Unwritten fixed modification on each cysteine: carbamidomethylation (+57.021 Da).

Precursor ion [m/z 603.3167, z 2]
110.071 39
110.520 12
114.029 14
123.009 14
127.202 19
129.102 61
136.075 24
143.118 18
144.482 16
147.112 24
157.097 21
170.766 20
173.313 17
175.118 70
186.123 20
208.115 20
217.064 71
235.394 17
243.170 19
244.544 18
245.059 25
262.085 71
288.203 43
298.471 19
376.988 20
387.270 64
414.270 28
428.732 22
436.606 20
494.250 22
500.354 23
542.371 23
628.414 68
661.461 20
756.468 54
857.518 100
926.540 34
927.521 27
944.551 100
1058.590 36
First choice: M[+15.9949]NSTQQLVLR
Assignment confidence: near certain, 99%
Mass error: -3.8 ppm
Backbone bonds with an ion: 9 of 9
Protein: GCN5-related N-acetyltransferase (Fjoh_4884, A5FA95)
Residues: 1-10
Organism: Flavobacterium johnsoniae
Observed mass: 1204.619 Da
Assigned peaks: 175.118 -> y1 | 245.059 -> b2-17 | 262.085 -> b2 | 288.203 -> y2 | 387.270 -> y3 | 500.354 -> y4 | 628.414 -> y5 | 756.468 -> y6 | 857.518 -> y7 | 926.540 -> y8-18 | 927.521 -> y8-17 | 944.551 -> y8 | 1058.590 -> y9

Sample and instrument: Taxon: Flavobacterium johnsoniae UW101. Recorded for this sample: strain: UW101; extract: SDS-PAGE gel bands, trypsin digest. The sample was digested using trypsin. The measurements were made on Orbitrap Fusion Lumos.